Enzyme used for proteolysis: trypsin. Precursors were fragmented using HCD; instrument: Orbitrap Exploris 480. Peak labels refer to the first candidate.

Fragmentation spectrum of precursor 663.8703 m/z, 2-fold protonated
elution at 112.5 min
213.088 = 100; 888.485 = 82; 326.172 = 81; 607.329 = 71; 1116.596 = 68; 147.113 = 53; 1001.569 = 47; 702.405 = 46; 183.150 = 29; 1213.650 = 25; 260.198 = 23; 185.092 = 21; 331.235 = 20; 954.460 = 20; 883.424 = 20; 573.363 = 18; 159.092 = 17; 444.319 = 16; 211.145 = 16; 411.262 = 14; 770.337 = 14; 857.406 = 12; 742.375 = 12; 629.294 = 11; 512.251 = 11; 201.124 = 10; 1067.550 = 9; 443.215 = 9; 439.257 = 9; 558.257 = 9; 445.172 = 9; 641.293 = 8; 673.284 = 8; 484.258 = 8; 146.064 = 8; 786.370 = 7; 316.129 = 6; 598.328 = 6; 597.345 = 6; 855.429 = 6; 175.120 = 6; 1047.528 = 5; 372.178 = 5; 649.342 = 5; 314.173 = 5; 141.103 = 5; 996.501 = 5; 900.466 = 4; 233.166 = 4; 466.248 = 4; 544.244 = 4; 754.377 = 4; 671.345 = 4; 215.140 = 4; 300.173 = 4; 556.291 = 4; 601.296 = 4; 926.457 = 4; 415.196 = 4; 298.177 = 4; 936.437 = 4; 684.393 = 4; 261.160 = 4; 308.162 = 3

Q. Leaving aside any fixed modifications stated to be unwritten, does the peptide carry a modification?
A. The answer is no.

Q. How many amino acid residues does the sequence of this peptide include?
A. Number of residues: 11.

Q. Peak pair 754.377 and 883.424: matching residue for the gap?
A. The spacing comes out at 129.047. That corresponds to glutamate (E), residue mass 129.043.

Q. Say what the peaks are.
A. 147.113 -> y1 | 260.198 -> y2 | 331.235 -> y3 | 444.319 -> y4 | 573.363 -> y5 | 702.405 -> y6 | 888.485 -> y7 | 1001.569 -> y8 | 1116.596 -> y9 | 1213.650 -> y10 | 607.329 -> y10++ | 211.145 -> b2 | 326.172 -> b3 | 439.257 -> b4 | 754.377 -> b6 | 883.424 -> b7 | 996.501 -> b8 | 1067.550 -> b9 | 684.393 -> y6-H2O | 598.328 -> y10-H2O++ | 308.162 -> b3-H2O | 183.150 -> a2 | 298.177 -> a3 | 411.262 -> a4 | 855.429 -> a7 | 185.092 -> internal-PD-CO | 213.088 -> internal-PD | 300.173 -> internal-LW | 314.173 -> internal-ELA | 316.129 -> internal-WE | 372.178 -> internal-EEL | 415.196 -> internal-DLW | 443.215 -> internal-EELA | 445.172 -> internal-WEE | 512.251 -> internal-PDLW | 544.244 -> internal-DLWE | 558.257 -> internal-LWEE | 641.293 -> internal-PDLWE | 770.337 -> internal-PDLWEE | 159.092 -> W immonium

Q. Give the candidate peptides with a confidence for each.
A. LPDLWEELAIK, 99%

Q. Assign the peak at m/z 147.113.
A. Ion: y1. m/z: 147.113. Corresponds to the last residue (K), charge 1+.